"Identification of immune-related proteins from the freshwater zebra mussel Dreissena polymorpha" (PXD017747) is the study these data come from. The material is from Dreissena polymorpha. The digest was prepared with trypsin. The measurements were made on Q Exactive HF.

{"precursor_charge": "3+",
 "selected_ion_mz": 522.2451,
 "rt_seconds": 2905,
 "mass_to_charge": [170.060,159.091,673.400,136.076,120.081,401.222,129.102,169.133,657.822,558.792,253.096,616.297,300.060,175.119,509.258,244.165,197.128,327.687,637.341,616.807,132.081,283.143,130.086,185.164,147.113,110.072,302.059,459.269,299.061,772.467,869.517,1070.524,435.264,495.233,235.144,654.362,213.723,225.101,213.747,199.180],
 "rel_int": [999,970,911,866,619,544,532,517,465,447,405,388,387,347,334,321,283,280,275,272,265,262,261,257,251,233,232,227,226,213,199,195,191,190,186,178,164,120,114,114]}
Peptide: WM(+15.99)DVSEFPERPR (0.99)
PTMs: oxidation on M2
Theoretical neutral mass: 1563.7140 Da
Error: -0.3 ppm
Explained intensity: 31%
Bonds covered: 6 of 11
Source protein: Peptidase metallopeptidase domain-containing protein (DPMN_064345, A0A9D4CDF6)
Location: 418-429
Taxon: Dreissena polymorpha
Matched peaks: 120.081: immonium F | 159.091: immonium W | 175.119: y1 | 327.687: y5(2+) | 401.222: y6(2+) | 509.258: y8(2+) | 558.792: y9(2+) | 616.297: y10(2+) | 637.341: y5-NH3 | 654.362: y5